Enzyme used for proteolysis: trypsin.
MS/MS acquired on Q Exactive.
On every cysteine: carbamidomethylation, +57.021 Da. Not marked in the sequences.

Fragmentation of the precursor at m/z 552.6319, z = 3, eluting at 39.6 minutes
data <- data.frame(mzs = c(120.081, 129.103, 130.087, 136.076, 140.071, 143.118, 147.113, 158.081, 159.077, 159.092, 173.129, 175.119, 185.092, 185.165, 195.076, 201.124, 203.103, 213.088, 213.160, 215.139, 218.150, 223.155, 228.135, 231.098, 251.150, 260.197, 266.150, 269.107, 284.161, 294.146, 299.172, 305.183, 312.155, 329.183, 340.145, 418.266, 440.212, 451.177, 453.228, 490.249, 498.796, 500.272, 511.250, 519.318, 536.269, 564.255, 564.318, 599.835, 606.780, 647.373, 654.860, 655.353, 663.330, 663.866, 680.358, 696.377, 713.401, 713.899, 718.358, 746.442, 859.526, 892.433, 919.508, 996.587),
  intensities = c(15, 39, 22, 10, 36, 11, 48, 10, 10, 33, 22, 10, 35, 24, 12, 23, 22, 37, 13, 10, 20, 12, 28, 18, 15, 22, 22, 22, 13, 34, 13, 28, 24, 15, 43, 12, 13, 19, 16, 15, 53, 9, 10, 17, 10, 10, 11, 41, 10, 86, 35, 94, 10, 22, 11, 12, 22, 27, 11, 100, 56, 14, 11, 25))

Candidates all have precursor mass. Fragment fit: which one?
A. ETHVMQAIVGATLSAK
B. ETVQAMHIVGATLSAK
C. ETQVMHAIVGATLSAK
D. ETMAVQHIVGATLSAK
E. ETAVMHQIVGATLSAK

Best fit: B
The b and y ions that match come to 10 for A, 15 for B, 11 for C, 12 for D and 10 for E.

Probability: 0.99
What each peak is: 746.44 = y(8); 655.35 = y(13)-NH3²⁺; 647.37 = y(7); 859.53 = y(9); 498.80 = y(10)²⁺; 147.11 = y(1); 340.15 = int AMH; 599.84 = y(12)²⁺; 129.10 = y(1)-H2O; 213.09 = b(2)-H2O; 654.86 = y(13)-H2O²⁺; 228.14 = int VQ; 305.18 = y(3); 713.90 = y(14)²⁺ M+1; 996.59 = y(10); 185.17 = int IV-CO; 312.16 = b(3)-H2O; 201.12 = y(2)-NH3; 663.87 = y(13)²⁺; 713.40 = y(14)²⁺; 269.11 = int MH; 203.10 = a(2); 130.09 = y(1)-NH3; 218.15 = y(2); 231.10 = b(2); 519.32 = y(5); 453.23 = int AMHI; 329.18 = int TVQ; 251.15 = int HI; 892.43 = b(8)-H2O; 213.16 = int IV; 440.21 = b(4)-H2O; 299.17 = int VQA; 418.27 = y(4); 223.16 = int HI-CO; 564.32 = y(11)²⁺; 511.25 = b(5)-H2O; 159.08 = int SA; 215.14 = int TL